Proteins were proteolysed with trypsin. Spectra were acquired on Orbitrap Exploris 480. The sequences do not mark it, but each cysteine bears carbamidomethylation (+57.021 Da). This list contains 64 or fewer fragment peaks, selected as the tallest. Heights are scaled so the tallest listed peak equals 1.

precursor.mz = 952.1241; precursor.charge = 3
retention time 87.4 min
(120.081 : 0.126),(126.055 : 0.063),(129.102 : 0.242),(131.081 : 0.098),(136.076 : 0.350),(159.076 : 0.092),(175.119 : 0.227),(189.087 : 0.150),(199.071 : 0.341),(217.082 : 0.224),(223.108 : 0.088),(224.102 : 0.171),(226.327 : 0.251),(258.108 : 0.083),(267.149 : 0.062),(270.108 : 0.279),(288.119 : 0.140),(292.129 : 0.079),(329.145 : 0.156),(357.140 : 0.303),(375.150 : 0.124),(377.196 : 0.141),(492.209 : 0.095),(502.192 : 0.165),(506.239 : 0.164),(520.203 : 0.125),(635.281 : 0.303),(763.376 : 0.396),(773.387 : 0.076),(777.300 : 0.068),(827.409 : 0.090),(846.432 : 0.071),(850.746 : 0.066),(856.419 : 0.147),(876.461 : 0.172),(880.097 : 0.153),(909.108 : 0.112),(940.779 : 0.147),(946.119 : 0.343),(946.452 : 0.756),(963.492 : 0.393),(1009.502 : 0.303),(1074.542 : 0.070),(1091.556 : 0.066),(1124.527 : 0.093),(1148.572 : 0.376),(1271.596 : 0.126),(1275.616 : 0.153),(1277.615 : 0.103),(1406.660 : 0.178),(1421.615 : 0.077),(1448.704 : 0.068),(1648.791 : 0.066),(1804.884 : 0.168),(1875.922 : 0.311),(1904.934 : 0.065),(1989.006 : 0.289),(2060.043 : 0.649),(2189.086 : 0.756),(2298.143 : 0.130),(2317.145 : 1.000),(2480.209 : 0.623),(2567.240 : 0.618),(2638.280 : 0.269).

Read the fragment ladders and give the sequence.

At charge 3+, a precursor m/z of 952.1241 gives a neutral mass of 2853.350 Da.

The y ladder begins at 19.018 (water plus a proton) and is read from the C-terminus:
y1 175.119: +156.101 = R
y3 377.196: +202.077 = a gap (could be A + M, or D + S, or T + T, in either order)
y4 506.239: +129.043 = E
y5 635.281: +129.042 = E
y6 763.376: +128.095 = K
y7 876.461: +113.085 = L/I
y8 963.492: +87.031 = S
y9 1091.556: +128.064 = Q
y10 1148.572: +57.016 = G
y11 1277.615: +129.043 = E
y12 1406.660: +129.045 = E
y14 1648.791: +242.131 = a gap (could be E + L/I, or K + N, in either order)
y15 1804.884: +156.093 = R
y16 1875.922: +71.038 = A
y17 1989.006: +113.084 = L/I
y18 2060.043: +71.037 = A
y19 2189.086: +129.043 = E
y20 2317.145: +128.059 = Q
y21 2480.209: +163.064 = Y
y22 2567.240: +87.031 = S
y23 2638.280: +71.040 = A
What is left from the last y ion to MH+: 216.08 = a gap (could be D + T, or E + S, in either order)

Stepping through the b ions from the N-terminus, beginning from a proton (1.007):
b2 217.082: +216.075 = a gap (could be D + T, or E + S, in either order)
b3 288.119: +71.037 = A
b4 375.150: +87.031 = S
b ion 1448.704: +1073.554 = residues not identified by this step

Reading, N- to C-terminus: [216.075]ASYQEALAR[242.131]EEGQSLKEE[202.077]R (unresolved stretches are given as masses). Each L may be isoleucine.

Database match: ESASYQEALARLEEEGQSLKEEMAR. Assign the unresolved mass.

- ES: calculated 216.075, observed 216.075
- LE: calculated 242.127, observed 242.131
- MA: calculated 202.078, observed 202.077
Calculated mass 2853.345 Da; observed 2853.350 Da.

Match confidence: very high
Fragment assignments: 131.081 int SA-CO, 136.076 imm Y, 159.076 int SA, 175.119 y1, 189.087 a2, 199.071 b2-H2O, 217.082 b2, 258.108 int QE, 270.108 b3-H2O, 288.119 b3, 292.129 int YQ, 329.145 int QEA, 357.140 b4-H2O, 375.150 b4, 377.196 y3, 492.209 int YQEA, 506.239 y4, 520.203 b5-H2O, 635.281 y5, 763.376 y6, 777.300 b7-H2O, 856.419 y22^3, 876.461 y7, 880.097 y23^3, 909.108 y24^3, 946.119 parent-H2O^3, 946.452 parent-H2O^3+i, 963.492 y8, 1091.556 y9, 1148.572 y10, 1275.616 y22-NH3^2, 1277.615 y11, 1406.660 y12, 1448.704 b13, 1648.791 y14, 1804.884 y15, 1875.922 y16, 1989.006 y17, 2060.043 y18, 2189.086 y19, 2317.145 y20, 2480.209 y21, 2567.240 y22, 2638.280 y23